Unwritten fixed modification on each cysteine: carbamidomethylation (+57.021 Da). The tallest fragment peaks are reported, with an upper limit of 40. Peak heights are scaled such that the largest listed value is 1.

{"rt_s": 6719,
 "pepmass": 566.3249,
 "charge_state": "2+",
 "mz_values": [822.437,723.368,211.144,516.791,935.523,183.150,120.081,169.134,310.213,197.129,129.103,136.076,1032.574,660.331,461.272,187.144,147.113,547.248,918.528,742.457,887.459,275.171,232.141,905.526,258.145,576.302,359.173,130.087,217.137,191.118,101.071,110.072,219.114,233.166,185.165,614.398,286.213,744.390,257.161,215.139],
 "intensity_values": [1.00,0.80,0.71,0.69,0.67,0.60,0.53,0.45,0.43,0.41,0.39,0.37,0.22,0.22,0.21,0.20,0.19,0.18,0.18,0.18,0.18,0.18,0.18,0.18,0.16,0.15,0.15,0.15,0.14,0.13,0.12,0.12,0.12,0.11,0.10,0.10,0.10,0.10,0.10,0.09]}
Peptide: VPLVFDSVQK
Confidence in the match: secure
Formula: C53H86N12O15
Calculated mass: 1130.6336 Da
Error: +1.5 ppm
Share of listed intensity explained: 72%
Cleavages seen: 8 of 9
Measured neutral mass: 1130.635 Da
Residues the ladder does not order: S7-V8
Explained peaks:
ion	m/z
imm. Q	101.07
imm. F	120.08
y1-H2O	129.10
y1-NH3	130.09
y1	147.11
a2	169.13
int PL-CO	183.15
b2	197.13
int PL	211.14
y2-H2O	257.16
y2-NH3	258.15
y2	275.17
b3	310.21
y4	461.27
y9++	516.79
y5	576.30
y6	723.37
y7	822.44
y8	935.52
y9	1032.57

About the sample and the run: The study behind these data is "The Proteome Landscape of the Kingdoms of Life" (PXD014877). Protease: trypsin. Measured on Q Exactive (HCD).